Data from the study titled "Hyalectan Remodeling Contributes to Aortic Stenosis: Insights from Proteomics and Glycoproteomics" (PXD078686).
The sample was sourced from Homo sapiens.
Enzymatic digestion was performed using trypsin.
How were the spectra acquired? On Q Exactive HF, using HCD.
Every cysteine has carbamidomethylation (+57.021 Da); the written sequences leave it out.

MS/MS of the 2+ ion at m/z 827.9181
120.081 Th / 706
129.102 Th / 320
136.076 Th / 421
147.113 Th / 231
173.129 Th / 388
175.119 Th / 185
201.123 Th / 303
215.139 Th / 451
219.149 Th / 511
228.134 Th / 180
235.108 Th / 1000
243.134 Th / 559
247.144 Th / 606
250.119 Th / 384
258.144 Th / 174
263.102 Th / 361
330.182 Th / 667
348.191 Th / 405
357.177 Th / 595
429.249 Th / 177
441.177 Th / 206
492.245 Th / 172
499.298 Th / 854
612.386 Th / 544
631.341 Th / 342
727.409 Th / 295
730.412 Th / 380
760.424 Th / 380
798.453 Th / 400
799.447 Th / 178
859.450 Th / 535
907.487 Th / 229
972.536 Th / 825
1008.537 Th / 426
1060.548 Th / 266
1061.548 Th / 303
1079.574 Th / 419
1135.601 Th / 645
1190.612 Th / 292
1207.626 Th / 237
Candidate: LENYYLEVNQLEK 0.99
Mods: none; Chemical formula: C75H115N17O25; Precursor error: -2.0 ppm; Share of listed intensity explained: 34%; Bond coverage: 8 of 12; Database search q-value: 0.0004; Protein match: Lumican (LUM, P51884); Residues: 276-288; Protein's organism: Homo sapiens; Precursor neutral mass: 1653.822 Da; Termini: one end was not made by the enzyme
Fragment matches:
- y1-H2O, 129.102
- imm Y, 136.076
- y1, 147.113
- a2, 215.139
- b2, 243.134
- y2-H2O, 258.144
- b3, 357.177
- internal NYY, 441.177
- y5, 631.341
- y6, 730.412
- y7, 859.450
- y8, 972.536
- y9, 1135.601